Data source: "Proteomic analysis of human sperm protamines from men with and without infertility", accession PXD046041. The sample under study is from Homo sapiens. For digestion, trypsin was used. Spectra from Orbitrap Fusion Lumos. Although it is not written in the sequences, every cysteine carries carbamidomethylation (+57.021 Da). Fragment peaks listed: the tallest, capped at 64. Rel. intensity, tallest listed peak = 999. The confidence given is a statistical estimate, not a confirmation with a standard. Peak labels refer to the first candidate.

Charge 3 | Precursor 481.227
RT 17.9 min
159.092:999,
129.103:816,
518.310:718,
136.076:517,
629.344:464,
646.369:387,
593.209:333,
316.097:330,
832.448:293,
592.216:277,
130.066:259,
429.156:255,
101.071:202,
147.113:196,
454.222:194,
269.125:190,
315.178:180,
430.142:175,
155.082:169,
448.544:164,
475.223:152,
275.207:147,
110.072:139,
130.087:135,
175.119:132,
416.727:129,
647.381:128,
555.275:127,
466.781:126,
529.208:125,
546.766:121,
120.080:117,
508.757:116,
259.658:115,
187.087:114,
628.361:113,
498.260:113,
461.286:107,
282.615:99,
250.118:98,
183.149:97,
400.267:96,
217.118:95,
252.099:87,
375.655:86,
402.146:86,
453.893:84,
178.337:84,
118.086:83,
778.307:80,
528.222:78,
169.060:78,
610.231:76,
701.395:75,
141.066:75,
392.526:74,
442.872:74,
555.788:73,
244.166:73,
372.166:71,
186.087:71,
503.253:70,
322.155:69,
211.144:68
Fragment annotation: 147.113 y1 +K; 275.207 y2 +K; 461.286 y3 +W; 518.310 y4 +G; 259.658 y4 2+; 646.369 y5 +Q; 832.448 y6 +W; 416.727 y6 2+; 498.260 y7 2+ +Y; 555.275 y8 2+ +N; 186.087 b2 +QG; 610.231 b5 +M[+15.9949]NY; 129.103 y1-H2O; 130.087 y1-NH3; 629.344 y5-NH3; 315.178 y5-NH3 2+; 546.766 y8-NH3 2+; 169.060 b2-NH3; 269.125 b3-CH4SO; 316.097 b3-NH3; 429.156 b4-H2O; 430.142 b4-NH3; 592.216 b5-H2O; 593.209 b5-NH3; 778.307 b6-H2O; 101.071 a1; 475.223 p-H2O 3+; 372.166 internal WQG; 136.076 imm(Y); 159.092 imm(W)
Ranking:
* QGM[+15.9949]NYWQGWKK - 99%
Molecular formula: C66H92N18O17S
Intensity explained: 68%
Bond coverage: 9 of 10
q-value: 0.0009
Peptide ends: one end was not made by the enzyme